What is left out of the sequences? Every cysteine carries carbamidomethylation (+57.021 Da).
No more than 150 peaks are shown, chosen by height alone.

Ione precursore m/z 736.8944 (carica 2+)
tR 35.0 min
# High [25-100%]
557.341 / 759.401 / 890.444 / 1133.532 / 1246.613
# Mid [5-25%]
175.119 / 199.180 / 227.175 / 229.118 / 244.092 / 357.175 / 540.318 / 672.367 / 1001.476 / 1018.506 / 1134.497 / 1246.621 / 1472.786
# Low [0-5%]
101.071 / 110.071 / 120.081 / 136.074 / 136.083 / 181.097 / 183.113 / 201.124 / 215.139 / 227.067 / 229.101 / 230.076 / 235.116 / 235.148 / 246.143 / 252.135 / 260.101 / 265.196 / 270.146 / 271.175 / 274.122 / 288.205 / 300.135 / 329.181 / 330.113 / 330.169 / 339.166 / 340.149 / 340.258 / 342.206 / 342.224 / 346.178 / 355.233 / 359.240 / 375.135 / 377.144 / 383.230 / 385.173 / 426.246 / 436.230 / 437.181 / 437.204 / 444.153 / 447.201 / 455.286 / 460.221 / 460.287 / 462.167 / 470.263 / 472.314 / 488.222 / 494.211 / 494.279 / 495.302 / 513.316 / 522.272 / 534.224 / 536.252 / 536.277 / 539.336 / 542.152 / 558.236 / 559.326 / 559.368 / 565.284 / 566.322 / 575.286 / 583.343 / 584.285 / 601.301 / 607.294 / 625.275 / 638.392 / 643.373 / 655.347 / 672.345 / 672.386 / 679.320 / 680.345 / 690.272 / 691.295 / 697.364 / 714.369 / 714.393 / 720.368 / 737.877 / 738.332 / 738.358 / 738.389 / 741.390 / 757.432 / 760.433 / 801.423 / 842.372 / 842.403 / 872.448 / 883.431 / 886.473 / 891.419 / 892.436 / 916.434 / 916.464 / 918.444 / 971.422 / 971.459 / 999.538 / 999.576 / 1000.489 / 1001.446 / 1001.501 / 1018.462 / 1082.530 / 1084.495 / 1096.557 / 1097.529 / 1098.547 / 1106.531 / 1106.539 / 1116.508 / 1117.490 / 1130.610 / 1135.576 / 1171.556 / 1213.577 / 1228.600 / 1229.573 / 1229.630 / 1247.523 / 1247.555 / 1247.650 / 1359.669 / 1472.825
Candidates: {"LILDQMSDPTALR": 0.99}
Mods: none
Formula: C63H109N17O21S
Error: +2.6 ppm
Share of listed intensity explained: 73%
Species: Schistosoma haematobium
Residues whose order the peaks leave open: none
Interpreted peaks:
Imm-Q 101.071
y_1 175.119
a_2 199.180
internal LD-28 201.124
b_2 227.175
internal LD 229.118
internal DQ 244.092
internal PTA-18 252.135
internal PTA 270.146
y_2-17 271.175
y_2 288.205
b_3 340.258
internal LDQ 357.175
y_3 359.240
internal DQM 375.135
internal PTAL 383.230
internal DPTA 385.173
y_8-17^2+ 437.204
b_4 455.286
y_4 460.287
internal DQMS 462.167
internal ILDQ 470.263
internal LDQM 488.222
y_5-18 539.336
y_5-17 540.318
y_5 557.341
b_5-17 566.322
b_5 583.343
y_6-17 655.347
y_6 672.367
y_12^2+ 680.345
b_6-17 697.364
b_6 714.393
y_7-18 741.390
y_7 759.401
b_7 801.423
y_8 890.444
b_8 916.434
y_9-18 1000.489
y_9-17 1001.476
y_9-18 M+1 1001.501
y_9 1018.506
b_10-17 1097.529
y_10-17 1116.508
y_10 1133.532
y_11-18 1228.600
y_11-17 1229.573
y_11 1246.613
precursor 1472.786

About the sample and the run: The sample derives from Schistosoma haematobium. Adult/egg ES from 72 h serum-free Basch culture, tegument by freeze/thaw/vortex, SEA by urea/SDS lysis; OFFGEL fractionation (24 fractions) or in-solution trypsin digest; C18 nanoLC, TripleTOF 5600 DDA (IDA, top 20). Sample conditions: strain: Egyptian strain. Digestion of the proteins employed trypsin. Spectra were acquired on TripleTOF 5600.